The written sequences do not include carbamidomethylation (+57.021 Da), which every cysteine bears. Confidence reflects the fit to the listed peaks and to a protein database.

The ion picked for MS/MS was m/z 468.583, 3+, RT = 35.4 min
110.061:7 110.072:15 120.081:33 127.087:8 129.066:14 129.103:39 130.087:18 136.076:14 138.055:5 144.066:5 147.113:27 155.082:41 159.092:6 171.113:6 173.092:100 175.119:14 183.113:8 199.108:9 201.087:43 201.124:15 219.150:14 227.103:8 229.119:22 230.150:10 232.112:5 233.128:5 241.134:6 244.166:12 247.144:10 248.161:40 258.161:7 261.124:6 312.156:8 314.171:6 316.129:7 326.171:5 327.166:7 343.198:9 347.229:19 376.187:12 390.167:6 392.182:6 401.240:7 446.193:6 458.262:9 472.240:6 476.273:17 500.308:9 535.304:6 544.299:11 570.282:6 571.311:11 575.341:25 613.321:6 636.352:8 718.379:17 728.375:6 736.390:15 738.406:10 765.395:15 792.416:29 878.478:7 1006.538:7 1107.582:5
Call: GAAPTGAIETTMKR (fairly confident)
Mods: none | Chemical formula: C58H102N18O20S | Theoretical neutral mass: 1402.7238 Da | Explained intensity: 9% | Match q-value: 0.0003 | From protein: T-cell-specific guanine nucleotide triphosphate-binding protein 1 (Tgtp1, Q62293) | Position in protein: 85-98 | Precursor neutral mass: 1402.727 Da | Order not fixed by the main ion series: G1-A2, A3-P4, G6-A7, T11-K13
Fragment assignments:
175.119	y1
535.304	y4
636.352	y5
765.395	y6
878.478	y7
1006.538	y9
1107.582	y10
129.066	b2

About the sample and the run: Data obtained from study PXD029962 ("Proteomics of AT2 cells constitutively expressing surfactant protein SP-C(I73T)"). The sample under study is from Mus musculus. Experimental condition: strain: C57BL/6J; material: isolated lung alveolar type 2 cells; genotype: wild type (WT/CreERT). The digesting enzyme was trypsin. Spectra were acquired by HCD fragmentation; the instrument was Q Exactive HF.